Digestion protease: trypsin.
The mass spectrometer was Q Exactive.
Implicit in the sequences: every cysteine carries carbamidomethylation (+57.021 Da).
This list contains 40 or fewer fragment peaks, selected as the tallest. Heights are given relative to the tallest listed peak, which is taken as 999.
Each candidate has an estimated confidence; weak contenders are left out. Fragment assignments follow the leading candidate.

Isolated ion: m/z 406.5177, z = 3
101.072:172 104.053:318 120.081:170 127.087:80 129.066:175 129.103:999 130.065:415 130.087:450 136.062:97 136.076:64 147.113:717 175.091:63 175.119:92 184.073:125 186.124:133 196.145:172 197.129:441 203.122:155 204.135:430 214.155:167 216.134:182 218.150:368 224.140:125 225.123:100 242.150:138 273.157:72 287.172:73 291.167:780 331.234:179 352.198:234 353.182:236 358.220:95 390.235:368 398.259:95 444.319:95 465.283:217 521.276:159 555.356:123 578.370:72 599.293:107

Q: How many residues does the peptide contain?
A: A total of 11 residues.

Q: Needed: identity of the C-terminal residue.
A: Lysine, written K.

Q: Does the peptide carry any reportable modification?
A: Yes, record phosphorylation on S3.

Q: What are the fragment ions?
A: 147.11 -> y1, 204.14 -> y2, 291.17 -> y3, 390.24 -> y4, 521.28 -> y5, 216.13 -> b2, 129.10 -> y1-H2O, 130.09 -> y1-NH3, 186.12 -> y2-H2O, 273.16 -> y3-H2O, 599.29 -> b6-H3PO4, 104.05 -> imm. M

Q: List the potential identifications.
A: SKS[+79.9663]WGAMVSGK (high) / S[+79.9663]KSWGAMVSGK (very low)
These differ only in where the modification sits.

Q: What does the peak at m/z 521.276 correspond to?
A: Ion y5 is the peak at m/z 521.276: the last 5 residues (MVSGK), charge 1+.